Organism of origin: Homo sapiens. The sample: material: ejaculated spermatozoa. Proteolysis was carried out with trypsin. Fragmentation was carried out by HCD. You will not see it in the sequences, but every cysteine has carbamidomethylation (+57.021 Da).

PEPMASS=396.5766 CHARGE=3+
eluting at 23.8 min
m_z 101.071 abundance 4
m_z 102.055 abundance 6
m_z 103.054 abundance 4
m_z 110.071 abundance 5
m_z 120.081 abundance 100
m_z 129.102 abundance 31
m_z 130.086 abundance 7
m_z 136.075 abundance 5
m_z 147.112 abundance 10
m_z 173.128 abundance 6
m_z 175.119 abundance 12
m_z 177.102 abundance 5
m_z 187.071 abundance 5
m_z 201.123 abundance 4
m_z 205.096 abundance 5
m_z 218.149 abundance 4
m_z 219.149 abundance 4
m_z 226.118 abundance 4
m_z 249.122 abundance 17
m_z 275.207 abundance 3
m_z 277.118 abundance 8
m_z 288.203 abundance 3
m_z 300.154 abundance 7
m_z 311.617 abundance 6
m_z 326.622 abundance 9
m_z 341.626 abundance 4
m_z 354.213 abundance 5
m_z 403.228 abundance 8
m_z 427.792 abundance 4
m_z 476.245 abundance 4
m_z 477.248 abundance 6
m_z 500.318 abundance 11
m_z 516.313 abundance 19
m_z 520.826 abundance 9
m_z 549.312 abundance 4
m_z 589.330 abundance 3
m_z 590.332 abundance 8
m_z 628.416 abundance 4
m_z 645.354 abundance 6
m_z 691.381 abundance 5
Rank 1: FGELLKPQKK (prob. 99%)
PTMs: none
Molecular formula: C56H94N14O14
Theoretical neutral mass: 1186.7074 Da
Precursor mass error: +0.5 ppm
From protein: Leucine-rich repeat and IQ domain-containing protein 4 (LRRIQ4, A6NIV6)
Organism: Homo sapiens
Measured neutral mass: 1186.708 Da
Stretches of unproven order: P7-Q8
Annotation: 147.11 y1, 275.21 y2, 500.32 y4, 628.42 y5, 427.79 y7^2+, 520.83 y9^2+, 205.10 b2, 129.10 y1-H2O, 130.09 y1-NH3, 177.10 a2, 187.07 GE internal, 226.12 PQ internal, 300.15 GEL internal, 354.21 KPQ internal, 101.07 Imm-Q, 102.06 Imm-E, 120.08 Imm-F